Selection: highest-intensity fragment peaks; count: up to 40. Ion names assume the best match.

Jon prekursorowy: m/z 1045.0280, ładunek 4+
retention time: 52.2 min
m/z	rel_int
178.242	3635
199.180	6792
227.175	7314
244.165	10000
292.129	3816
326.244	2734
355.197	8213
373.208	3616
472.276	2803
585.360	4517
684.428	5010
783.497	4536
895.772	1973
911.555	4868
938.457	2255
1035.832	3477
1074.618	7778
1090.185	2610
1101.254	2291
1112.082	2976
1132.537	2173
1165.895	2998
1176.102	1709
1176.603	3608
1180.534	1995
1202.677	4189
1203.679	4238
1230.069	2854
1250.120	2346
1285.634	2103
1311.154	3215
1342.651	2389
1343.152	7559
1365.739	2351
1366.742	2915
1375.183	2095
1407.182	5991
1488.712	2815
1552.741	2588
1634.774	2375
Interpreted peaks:
y2 244.17
y3 373.21
y4 472.28
y5 585.36
y6 684.43
y7 783.50
y8 911.56
y9 1074.62
y10 1202.68
y11 1365.74
b2 227.18
b3 326.24
b19++ 1176.10
b22++ 1342.65
y3-H2O 355.20
a2 199.18
internal-QY 292.13
b19++ isotope 1176.60
y10 isotope 1203.68
y11 isotope 1366.74
Best candidate: ILVLDDTNHERERLEQLFEM(+15.99)ADQYQYQVVLVEPK
Reliability: fairly confident, 90%
Close rivals: none
Mods: oxidation on M20 | Precursor mass error: -0.2 ppm | Matched intensity: 61% | Taxon: Homo sapiens

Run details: Source organism: Homo sapiens. Recorded for this sample: material: post mortem brain cortex. The peptides result from digestion with trypsin. For these measurements the instrument was Orbitrap Fusion Lumos and fragmentation was done by HCD.